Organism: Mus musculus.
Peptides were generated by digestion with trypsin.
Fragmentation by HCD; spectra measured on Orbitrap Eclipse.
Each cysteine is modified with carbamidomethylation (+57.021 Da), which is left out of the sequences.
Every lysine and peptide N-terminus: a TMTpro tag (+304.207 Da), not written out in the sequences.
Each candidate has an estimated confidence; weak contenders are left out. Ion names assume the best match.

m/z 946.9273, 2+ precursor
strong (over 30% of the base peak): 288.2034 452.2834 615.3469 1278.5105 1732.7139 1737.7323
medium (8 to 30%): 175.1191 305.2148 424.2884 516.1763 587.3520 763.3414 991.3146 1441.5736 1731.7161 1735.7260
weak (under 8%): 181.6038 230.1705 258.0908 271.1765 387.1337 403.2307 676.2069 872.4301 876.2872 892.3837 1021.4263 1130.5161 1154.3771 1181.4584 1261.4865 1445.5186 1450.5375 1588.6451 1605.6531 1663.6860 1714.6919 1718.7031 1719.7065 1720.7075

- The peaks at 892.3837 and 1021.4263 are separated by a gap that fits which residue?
  Peak-to-peak difference 129.0426; matches glutamate (E), residue mass 129.0426.

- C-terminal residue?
  Arginine, written R.

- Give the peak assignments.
  y1 175.1191, int. PC 258.0908, y2-NH3 271.1765, y2 288.2034, tag ion 305.2148, int. PCE 387.1337, y3 403.2307, a1 424.2884, b1 452.2834, int. PCEE 516.1763, a2 587.3520, b2 615.3469, int. PCEEC 676.2069, y6 763.3414, b4 872.4301, y7 892.3837, y8 1021.4263, b6 1130.5161, y9 1181.4584, y10-NH3 1261.4865, y10 1278.5105, y11 1441.5736, b10 1605.6531

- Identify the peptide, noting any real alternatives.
    FYPCEECAEDIR: confident

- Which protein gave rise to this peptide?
  FAD-linked sulfhydryl oxidase ALR (Gfer, P56213), residues 132 to 143.

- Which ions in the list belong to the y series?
  y1, y2, y3, y6, y7, y8, y9, y10 and y11.

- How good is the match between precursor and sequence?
  Theoretical m/z = 946.9275, thus error = -0.3 ppm.

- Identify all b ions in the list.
  b1, b2, b4, b6 and b10.